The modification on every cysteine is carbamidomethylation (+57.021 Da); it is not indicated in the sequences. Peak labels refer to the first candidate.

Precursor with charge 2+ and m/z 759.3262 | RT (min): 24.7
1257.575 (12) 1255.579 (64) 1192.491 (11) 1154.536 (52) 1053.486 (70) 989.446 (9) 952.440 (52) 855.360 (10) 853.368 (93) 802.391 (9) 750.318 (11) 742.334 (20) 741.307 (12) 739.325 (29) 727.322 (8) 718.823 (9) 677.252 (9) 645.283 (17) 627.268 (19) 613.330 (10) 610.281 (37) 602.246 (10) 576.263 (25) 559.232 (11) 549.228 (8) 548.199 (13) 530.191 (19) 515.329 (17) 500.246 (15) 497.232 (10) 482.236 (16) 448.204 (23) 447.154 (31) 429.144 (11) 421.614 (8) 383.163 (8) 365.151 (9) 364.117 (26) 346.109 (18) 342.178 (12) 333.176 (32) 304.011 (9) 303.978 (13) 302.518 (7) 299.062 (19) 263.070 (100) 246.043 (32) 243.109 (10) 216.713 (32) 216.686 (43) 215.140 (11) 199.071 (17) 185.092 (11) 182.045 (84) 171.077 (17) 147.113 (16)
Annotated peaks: 147.113 = y1 | 333.176 = y3 | 448.204 = y4 | 576.263 = y5 | 739.325 = y6 | 853.368 = y7 | 952.440 = y8 | 1053.486 = y9 | 1154.536 = y10 | 1255.579 = y11 | 263.070 = b2 | 364.117 = b3 | 559.232 = y5-NH3 | 199.071 = b2-CH4SO | 346.109 = b3-H2O | 447.154 = b4-H2O | 548.199 = b5-H2O | 727.322 = precursor-CH4SO^2 | 750.318 = precursor-H2O^2
ID: DM(+15.99)TTTVNYQDGEK, probability 99%
PTMs: oxidation on M2
Monoisotopic mass: 1516.6352 Da
Precursor error: +1.8 ppm
Matched intensity: 53%
Cleavages seen: 10 of 12
Protein: Complement factor H (CFH, Q28085)
Protein's organism: Bos taurus
Measured neutral mass: 1516.638 Da
Termini: one end was not made by the enzyme
Order not shown by the fragments: D1-M2, G11-E12

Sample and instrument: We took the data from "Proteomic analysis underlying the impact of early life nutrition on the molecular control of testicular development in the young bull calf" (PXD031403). Sample source (organism): Bos taurus. Sample conditions: material: testes parenchyma. The protein sample was treated with trypsin for digestion. Acquisition details: instrument Q Exactive, fragmentation HCD.